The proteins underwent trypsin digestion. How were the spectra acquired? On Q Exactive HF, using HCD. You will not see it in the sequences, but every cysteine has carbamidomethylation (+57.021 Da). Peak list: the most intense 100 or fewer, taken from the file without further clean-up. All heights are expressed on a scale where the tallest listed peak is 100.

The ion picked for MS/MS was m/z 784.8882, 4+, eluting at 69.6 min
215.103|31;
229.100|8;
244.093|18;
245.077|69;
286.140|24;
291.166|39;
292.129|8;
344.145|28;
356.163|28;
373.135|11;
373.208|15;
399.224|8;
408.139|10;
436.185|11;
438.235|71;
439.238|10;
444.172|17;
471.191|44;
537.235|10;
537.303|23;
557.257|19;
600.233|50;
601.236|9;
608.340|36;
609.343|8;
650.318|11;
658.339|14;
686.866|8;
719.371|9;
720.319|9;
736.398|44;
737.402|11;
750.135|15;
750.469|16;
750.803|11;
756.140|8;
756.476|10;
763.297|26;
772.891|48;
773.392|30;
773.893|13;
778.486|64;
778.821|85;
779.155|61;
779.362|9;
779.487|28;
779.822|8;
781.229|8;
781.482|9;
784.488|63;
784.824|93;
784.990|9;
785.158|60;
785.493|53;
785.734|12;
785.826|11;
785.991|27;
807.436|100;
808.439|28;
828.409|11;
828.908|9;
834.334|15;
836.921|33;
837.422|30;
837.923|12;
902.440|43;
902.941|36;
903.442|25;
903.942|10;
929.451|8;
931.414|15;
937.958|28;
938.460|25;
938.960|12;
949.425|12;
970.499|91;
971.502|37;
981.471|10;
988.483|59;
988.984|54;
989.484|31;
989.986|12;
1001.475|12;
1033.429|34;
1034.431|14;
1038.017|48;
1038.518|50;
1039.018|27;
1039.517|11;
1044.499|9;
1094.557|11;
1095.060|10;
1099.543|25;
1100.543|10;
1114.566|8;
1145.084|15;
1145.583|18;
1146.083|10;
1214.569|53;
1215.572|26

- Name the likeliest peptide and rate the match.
  DGAEALYQTIVTAMQGDRPQVLELTCEK
Estimated confidence: 0.99
Could also be: nothing close

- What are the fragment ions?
  988.483 y17²⁺
988.984 y17²⁺ M+1
1038.518 y18²⁺ M+1
1038.017 y18²⁺
772.891 y13²⁺
902.440 y15²⁺
902.941 y15²⁺ M+1
836.921 y14²⁺
989.484 y17²⁺ M+2
773.392 y13²⁺ M+1
837.422 y14²⁺ M+1
937.958 y16²⁺
1039.018 y18²⁺ M+2
903.442 y15²⁺ M+2
938.460 y16²⁺ M+1
557.257 b6
244.093 b3
1145.583 y20²⁺ M+1
444.172 b5
931.414 b9-H2O
1145.084 y20²⁺
773.893 y13²⁺ M+2
949.425 b9
938.960 y16²⁺ M+2
837.923 y14²⁺ M+2
989.986 y17²⁺ M+3
436.185 y3
828.409 y14-NH3²⁺
373.135 b4
1094.557 y19²⁺
650.318 y5
1039.517 y18²⁺ M+3
1146.083 y20²⁺ M+2
1095.060 y19²⁺ M+1
903.942 y15²⁺ M+3
537.235 y4
1044.499 b10-H2O
779.362 y6
720.319 b7
828.908 y14-NH3²⁺ M+1
929.451 y16-NH3²⁺
686.866 y11²⁺
Likely interfering peptide: NVGAGMTGGLAYFLDEVGDLPEK [z=3] - y3 373.208, y6 658.339, y9 1001.475, y10 1114.566